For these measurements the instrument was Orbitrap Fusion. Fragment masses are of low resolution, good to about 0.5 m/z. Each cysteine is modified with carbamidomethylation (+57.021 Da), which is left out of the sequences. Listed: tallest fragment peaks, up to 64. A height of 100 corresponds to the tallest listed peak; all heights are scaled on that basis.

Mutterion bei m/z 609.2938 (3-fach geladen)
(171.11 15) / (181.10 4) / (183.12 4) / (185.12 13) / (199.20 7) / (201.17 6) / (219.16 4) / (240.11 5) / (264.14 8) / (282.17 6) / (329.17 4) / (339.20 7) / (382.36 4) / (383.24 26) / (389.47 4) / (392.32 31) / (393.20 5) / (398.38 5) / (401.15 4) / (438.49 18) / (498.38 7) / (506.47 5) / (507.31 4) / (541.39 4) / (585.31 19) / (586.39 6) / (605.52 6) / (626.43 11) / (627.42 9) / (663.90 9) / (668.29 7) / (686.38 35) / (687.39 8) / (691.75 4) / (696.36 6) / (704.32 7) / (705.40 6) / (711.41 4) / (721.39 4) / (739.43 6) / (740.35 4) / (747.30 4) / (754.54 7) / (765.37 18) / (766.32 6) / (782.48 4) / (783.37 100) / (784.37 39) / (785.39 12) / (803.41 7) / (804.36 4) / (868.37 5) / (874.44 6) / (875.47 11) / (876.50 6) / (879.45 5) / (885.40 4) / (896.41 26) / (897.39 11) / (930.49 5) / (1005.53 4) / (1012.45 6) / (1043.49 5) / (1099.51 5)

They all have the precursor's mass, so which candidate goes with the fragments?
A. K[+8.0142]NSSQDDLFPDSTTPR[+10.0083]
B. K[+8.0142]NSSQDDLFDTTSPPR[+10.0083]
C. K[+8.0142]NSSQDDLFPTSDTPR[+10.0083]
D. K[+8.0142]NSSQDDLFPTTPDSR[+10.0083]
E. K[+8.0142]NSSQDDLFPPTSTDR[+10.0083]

It's C: K[+8.0142]NSSQDDLFPTSDTPR[+10.0083]. Ion types: b and y; matched: 10 for A, 8 for B, 12 for C, 9 for D and 10 for E.

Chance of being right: 0.99
What each peak is:
mz,ion
783.37,y7 or b7
686.38,y6
392.32,b7++ or y7++
383.24,y3
896.41,b8
585.31,y5
765.37,b7-H2O or y7-H2O
185.12,y1
897.39,b8 iso1
687.39,y6 iso1
264.14,y2-H2O
498.38,y4
282.17,y2
586.39,y5 iso1
879.45,b8-NH3
930.49,y8